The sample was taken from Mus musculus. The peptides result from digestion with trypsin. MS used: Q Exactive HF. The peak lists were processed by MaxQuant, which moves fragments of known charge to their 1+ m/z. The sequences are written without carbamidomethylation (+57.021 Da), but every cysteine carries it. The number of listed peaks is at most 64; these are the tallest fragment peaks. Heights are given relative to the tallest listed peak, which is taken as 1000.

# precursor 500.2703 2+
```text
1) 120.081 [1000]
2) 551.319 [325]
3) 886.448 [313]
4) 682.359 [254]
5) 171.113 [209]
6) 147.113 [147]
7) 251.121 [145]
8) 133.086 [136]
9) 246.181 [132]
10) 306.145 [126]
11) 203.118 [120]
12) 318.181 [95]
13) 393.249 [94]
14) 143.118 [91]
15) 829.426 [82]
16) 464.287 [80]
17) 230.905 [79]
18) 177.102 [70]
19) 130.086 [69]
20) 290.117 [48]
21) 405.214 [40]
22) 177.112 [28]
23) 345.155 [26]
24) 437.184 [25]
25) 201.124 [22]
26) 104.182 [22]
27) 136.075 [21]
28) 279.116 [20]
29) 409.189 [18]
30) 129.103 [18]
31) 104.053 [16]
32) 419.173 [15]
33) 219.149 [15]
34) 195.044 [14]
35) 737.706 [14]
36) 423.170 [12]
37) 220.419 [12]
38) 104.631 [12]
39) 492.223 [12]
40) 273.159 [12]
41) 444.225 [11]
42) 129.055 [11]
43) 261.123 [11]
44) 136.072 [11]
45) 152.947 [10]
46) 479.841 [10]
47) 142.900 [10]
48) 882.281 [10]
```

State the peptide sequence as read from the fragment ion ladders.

From precursor m/z 500.2703 and charge 2+, the neutral mass comes to 998.526 Da.

From a start of water plus a proton (19.018), the y ions read from the C-terminal end:
y1 147.113: +128.095 = K
y2 246.181: +99.068 = V
y3 393.249: +147.068 = F
y4 464.287: +71.038 = A
y5 551.319: +87.032 = S
y6 682.359: +131.040 = M
y7 829.426: +147.067 = F
y8 886.448: +57.022 = G
Remaining mass between the last y ion and MH+: 113.09 = L/I

Beginning at a proton (1.007), read the b ions from the N-terminus:
b2 171.113: +170.106 = a gap consistent with A + V, or G + L/I
b3 318.181: +147.068 = F

The peptide matched here is LGFMSAFVK; its mass is calculated as 998.526 Da. Caveat: nothing in these steps tells L from I.

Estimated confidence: 99%
Peaks accounted for:
- immonium M, 104.053
- immonium F, 120.081
- y1-H2O+, 129.103
- y1-NH3+, 130.086
- a2+, 143.118
- y1+, 147.113
- b2+, 171.113
- y2+, 246.181
- int(FM-CO), 251.121
- int(FM), 279.116
- int(MSA), 290.117
- int(SAF), 306.145
- b3+, 318.181
- y3+, 393.249
- int(SAFV), 405.214
- int(GFMS), 423.170
- int(FMSA), 437.184
- y4+, 464.287
- y5+, 551.319
- y6+, 682.359
- y7+, 829.426
- y8+, 886.448